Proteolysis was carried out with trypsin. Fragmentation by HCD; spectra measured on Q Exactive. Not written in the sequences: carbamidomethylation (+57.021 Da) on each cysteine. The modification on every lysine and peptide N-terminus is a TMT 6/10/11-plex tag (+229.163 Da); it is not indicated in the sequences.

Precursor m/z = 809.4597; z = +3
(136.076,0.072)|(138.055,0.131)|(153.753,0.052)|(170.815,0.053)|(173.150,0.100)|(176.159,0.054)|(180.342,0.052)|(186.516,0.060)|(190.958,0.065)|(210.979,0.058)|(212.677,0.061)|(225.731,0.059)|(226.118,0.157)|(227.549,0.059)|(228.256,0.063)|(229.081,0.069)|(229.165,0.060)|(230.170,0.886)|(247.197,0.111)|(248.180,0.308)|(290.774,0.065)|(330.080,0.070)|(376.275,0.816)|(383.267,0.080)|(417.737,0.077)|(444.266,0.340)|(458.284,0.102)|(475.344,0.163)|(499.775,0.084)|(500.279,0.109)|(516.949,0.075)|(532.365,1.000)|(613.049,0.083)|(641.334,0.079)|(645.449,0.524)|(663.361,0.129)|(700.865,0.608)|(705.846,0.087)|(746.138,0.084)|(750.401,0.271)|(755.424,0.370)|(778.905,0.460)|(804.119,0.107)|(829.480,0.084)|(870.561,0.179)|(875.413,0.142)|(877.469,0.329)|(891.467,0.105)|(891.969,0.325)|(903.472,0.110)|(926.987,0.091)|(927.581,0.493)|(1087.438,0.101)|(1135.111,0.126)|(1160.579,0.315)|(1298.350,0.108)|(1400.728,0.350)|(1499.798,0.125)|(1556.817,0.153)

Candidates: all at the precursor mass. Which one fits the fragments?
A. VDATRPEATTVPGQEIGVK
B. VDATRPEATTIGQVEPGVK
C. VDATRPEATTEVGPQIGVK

Best fit: C

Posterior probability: 0.99
Peak annotations: {"226.118": "internal PQ", "230.170": "intact tag", "376.275": "y1", "444.266": "b2", "475.344": "y2", "499.775": "b7^2", "532.365": "y3", "645.449": "y4", "700.865": "b11^2", "750.401": "b12^2", "755.424": "b5-NH3", "778.905": "b13^2", "870.561": "y6", "891.467": "b15^2", "927.581": "y7", "1400.728": "b11", "1499.798": "b12", "1556.817": "b13"}